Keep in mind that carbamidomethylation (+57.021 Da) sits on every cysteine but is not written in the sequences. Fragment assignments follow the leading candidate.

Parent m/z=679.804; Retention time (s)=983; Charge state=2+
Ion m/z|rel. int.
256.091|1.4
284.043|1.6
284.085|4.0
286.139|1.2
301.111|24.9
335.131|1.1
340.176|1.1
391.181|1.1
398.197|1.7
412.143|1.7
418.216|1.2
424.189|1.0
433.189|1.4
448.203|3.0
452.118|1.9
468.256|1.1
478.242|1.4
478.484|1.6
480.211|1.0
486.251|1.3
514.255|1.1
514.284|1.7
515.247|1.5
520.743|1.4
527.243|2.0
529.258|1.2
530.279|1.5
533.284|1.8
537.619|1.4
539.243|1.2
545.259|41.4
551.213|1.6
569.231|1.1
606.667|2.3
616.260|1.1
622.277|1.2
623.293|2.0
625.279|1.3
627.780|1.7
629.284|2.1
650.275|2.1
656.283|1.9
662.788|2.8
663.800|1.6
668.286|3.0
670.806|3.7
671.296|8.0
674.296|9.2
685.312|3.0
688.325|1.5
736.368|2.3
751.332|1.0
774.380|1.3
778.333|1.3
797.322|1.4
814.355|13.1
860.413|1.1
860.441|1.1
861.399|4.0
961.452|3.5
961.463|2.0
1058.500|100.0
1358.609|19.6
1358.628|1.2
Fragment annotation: 391.181 (y3), 448.203 (y4), 545.259 (y5), 674.296 (y6), 961.452 (y9), 1058.500 (y10), 301.111 (b3), 685.312 (b7), 814.355 (b8), 527.243 (y5-H2O), 656.283 (y6-H2O), 520.743 (y10-H2O^2), 284.085 (b3-NH3), 668.286 (b7-NH3), 797.322 (b8-NH3), 670.806 (precursor-H2O^2), 671.296 (precursor-NH3^2), 1358.609 (precursor), 286.139 (int. PTS)
Possible identities:
1) NGEPTSVEPGDKE (99%)
Modified residues: none
Formula: C55H87N15O25
Monoisotopic mass: 1357.5998 Da
Explained intensity: 78%
Backbone bonds with an ion: 6 of 12
Observed mass: 1357.593 Da
Stretches of unproven order: N1-E3, T5-V7, D11-E13

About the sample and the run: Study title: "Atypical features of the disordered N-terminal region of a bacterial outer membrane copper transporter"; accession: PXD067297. Organism(s): Caulobacter vibrioides NA1000. Conditions of this sample: strain: NA1000; medium: PYE. The protein sample was treated with trypsin for digestion. Measurements were performed with timsTOF Pro as the instrument.